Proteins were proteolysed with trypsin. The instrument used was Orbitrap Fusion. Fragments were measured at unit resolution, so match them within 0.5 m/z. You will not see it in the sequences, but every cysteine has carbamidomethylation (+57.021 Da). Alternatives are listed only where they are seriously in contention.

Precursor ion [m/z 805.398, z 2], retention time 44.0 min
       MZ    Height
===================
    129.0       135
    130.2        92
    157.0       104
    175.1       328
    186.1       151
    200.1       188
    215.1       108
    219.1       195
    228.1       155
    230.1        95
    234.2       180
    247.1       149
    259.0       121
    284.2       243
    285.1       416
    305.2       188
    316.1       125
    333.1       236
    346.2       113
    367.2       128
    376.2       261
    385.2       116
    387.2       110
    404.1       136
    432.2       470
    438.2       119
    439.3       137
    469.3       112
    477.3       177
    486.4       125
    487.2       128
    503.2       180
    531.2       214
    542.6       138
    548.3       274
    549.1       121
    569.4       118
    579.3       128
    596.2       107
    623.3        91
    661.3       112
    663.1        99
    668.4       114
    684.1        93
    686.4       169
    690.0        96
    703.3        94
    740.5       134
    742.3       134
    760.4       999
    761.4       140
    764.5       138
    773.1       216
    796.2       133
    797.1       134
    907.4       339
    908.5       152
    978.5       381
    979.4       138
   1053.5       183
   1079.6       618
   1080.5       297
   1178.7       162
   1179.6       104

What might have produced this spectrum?
VGQM(+15.99)VTAFPDATAASK (99%)

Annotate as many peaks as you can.
129.0 a2 or y1-H2O; 157.0 b2; 234.2 y2; 285.1 b3; 305.2 y3; 376.2 y4; 432.2 b4; 477.3 y5; 503.2 a5; 531.2 b5; 548.3 y6; 549.1 y6 M+1; 686.4 b7-NH3; 703.3 b7; 760.4 y8; 761.4 y8 M+1; 907.4 y9; 908.5 y9 M+1; 978.5 y10; 979.4 y10 M+1; 1079.6 y11; 1080.5 y11 M+1; 1178.7 y12; 1179.6 y12 M+1

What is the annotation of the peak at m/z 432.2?
The ion b4 gives the peak at m/z 432.2; it corresponds to the first 4 residues (VGQM), charge 1+.

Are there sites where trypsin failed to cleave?
Missed cleavages: none.

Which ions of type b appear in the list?
b2, b3, b4, b5 and b7.